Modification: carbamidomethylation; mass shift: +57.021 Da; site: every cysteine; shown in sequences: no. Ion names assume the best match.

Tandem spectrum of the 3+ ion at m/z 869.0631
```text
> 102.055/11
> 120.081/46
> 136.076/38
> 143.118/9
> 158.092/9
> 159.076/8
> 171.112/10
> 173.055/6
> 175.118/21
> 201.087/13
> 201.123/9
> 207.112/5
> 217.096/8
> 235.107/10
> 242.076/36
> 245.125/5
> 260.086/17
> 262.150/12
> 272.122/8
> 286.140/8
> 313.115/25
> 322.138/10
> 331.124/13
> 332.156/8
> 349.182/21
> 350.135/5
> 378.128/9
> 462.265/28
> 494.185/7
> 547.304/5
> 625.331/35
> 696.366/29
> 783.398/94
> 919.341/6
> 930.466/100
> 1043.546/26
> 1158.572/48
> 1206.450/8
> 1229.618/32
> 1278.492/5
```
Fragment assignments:
y8	930.47
y7	783.40
y10	1158.57
immonium F	120.08
immonium Y	136.08
b3-H2O	242.08
y5	625.33
y11	1229.62
y6	696.37
y4	462.27
y9	1043.55
b4-H2O	313.12
y1	175.12
y3	349.18
b3	260.09
b4	331.12
internal-AE	201.09
y2	262.15
immonium E	102.06
internal-SAY	322.14
internal-AY	235.11
internal-AV	171.11
internal-IS	201.12
internal-AV-CO	143.12
y1-NH3	158.09
y3-NH3	332.16
internal-SA	159.08
b11	1206.45
internal-VAD	286.14
internal-AEA	272.12
b5	494.19
b8	919.34
b2	173.06
internal-DFS	350.14
y2-NH3	245.13
internal-AY-CO	207.11
Best hit: DGSAYYDFSAEAVADLFSAYISSR 0.99
Modified residues: none; Chemical formula: C117H165N27O41; Theoretical neutral mass: 2604.1656 Da; Precursor error: +0.7 ppm; Share of listed intensity explained: 97%; Protein: V-type proton ATPase subunit E (HMPREF9195_00221, A0AA87NSX1); Observed mass: 2604.167 Da

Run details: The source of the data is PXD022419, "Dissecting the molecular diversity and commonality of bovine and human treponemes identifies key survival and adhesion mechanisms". Sample conditions: material: cell pellet. The proteins had been digested by trypsin. Instrument used: Q Exactive.